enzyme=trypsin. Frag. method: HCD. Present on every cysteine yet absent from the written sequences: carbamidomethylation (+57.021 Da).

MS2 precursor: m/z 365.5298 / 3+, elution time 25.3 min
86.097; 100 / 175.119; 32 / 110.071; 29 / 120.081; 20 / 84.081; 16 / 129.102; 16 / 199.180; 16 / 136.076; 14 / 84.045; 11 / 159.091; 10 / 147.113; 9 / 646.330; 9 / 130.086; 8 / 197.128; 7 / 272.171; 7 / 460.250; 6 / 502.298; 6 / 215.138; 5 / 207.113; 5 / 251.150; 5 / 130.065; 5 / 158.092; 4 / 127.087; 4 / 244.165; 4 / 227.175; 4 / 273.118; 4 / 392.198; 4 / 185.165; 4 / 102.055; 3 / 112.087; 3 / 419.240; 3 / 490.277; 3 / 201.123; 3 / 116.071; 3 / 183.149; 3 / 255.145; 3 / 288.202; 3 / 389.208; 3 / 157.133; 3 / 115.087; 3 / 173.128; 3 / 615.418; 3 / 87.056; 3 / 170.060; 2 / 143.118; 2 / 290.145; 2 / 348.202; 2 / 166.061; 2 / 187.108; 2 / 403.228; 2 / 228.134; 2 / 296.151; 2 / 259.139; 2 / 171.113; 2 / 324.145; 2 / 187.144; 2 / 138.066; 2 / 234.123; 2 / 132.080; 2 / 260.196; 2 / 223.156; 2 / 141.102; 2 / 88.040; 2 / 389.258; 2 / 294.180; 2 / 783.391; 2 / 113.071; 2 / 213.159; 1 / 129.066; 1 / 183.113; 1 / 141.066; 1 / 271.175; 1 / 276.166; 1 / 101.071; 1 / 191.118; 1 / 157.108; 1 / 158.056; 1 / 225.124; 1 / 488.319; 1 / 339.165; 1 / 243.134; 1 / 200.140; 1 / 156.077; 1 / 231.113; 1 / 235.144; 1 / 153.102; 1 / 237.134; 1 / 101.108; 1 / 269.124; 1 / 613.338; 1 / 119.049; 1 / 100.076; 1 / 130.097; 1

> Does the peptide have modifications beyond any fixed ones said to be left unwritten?
No, none.

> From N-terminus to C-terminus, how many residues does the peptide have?
9 amino acid residues.

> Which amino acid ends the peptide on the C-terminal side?
R, arginine.

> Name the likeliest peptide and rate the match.
1. TPLHWAVDR, probability 0.99

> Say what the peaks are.
m/z 175.12: y1
m/z 290.15: y2
m/z 460.25: y4
m/z 646.33: y5
m/z 783.39: y6
m/z 392.20: y6++
m/z 157.11: y1-H2O
m/z 158.09: y1-NH3
m/z 273.12: y2-NH3
m/z 294.18: b3-H2O
m/z 171.11: a2
m/z 223.16: internal LH-CO
m/z 251.15: internal LH
m/z 296.15: internal HW-CO
m/z 324.15: internal HW
m/z 348.20: internal PLH
m/z 86.10: immonium L/I
m/z 88.04: immonium D
m/z 110.07: immonium H
m/z 112.09: immonium R-NH3
m/z 159.09: immonium W

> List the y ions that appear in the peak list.
y1, y2, y4, y5 and y6.